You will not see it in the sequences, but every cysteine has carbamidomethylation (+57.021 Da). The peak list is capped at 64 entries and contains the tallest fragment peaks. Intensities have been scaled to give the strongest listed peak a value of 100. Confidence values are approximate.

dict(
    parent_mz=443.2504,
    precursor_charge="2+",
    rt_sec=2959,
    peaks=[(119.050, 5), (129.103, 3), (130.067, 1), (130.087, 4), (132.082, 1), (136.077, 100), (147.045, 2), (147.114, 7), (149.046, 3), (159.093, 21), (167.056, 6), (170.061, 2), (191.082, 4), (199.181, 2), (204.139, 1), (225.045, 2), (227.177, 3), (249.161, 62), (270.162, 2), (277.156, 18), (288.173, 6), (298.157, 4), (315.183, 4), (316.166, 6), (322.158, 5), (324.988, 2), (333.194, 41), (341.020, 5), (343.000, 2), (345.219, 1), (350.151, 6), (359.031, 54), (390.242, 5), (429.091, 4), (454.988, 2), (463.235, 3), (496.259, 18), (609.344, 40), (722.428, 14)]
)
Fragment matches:
ion	m/z
y1+ +K	147.114
y2+ +W	333.194
y3+ +Y	496.259
y4+ +L	609.344
y5+ +L	722.428
b2+ +YL	277.156
b3+ +L	390.242
y1-H2O+	129.103
y1-NH3+	130.087
y2-H2O+	315.183
y2-NH3+	316.166
a2+	249.161
LL-CO internal	199.181
LL internal	227.177
YW-CO internal	322.158
YW internal	350.151
LYW internal	463.235
imm(Y)	136.077
imm(W)	159.093
Top candidate: YLLYWK
Estimated confidence: near certain
Modified residues: none | Calculated mass: 884.4796 Da | Error: +7.5 ppm | Bond coverage: 5 of 5 | Protein's organism: Homo sapiens | Neutral mass: 884.486 Da

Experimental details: Biological source: Homo sapiens. Protease used: trypsin. Precursors were fragmented using HCD.